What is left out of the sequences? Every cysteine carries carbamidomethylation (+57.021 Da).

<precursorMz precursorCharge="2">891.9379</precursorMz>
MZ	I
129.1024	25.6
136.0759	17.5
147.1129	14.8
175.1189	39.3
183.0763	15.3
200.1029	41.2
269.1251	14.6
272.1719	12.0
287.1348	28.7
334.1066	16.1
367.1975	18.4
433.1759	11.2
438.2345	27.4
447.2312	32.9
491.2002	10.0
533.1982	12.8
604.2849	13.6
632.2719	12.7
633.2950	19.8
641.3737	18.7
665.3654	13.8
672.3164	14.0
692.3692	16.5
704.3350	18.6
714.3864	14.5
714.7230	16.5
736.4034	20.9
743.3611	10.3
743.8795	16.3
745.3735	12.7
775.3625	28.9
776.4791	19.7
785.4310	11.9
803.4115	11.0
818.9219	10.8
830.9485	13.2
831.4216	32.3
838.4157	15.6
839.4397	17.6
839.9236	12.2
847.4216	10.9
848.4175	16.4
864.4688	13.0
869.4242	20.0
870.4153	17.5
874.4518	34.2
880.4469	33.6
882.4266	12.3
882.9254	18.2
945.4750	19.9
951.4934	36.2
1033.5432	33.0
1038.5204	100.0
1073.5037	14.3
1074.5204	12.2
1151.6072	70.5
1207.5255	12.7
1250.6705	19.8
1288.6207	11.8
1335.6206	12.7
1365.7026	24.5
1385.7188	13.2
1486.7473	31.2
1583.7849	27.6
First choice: AQSMDVLSSQANIAGYK
Certainty: high, 99%
Modifications: none
Calculated mass: 1781.8618 Da
Precursor mass error: -0.3 ppm
Share of listed intensity explained: 44%
Bonds covered: 12 of 16
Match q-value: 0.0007
Observed mass: 1781.861 Da
Annotation: 147.1129 is y1 | 367.1975 is y3 | 438.2345 is y4 | 665.3654 is y6 | 736.4034 is y7 | 951.4934 is y9 | 1038.5204 is y10 | 1151.6072 is y11 | 1250.6705 is y12 | 1365.7026 is y13 | 1583.7849 is y15 | 200.1029 is b2 | 287.1348 is b3 | 533.1982 is b5 | 632.2719 is b6 | 129.1024 is y1-H2O | 847.4216 is y8-NH3 | 183.0763 is b2-NH3 | 269.1251 is b3-H2O | 882.9254 is precursor-H2O^2 | 334.1066 is internal SMD | 433.1759 is internal SMDV | 136.0759 is immonium Y

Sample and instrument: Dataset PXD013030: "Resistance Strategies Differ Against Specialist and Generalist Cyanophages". Sample conditions: organism: Synechococcus; treatment: cyanophage infection. The digestion used trypsin. Spectra from Q Exactive, fragmentation method HCD.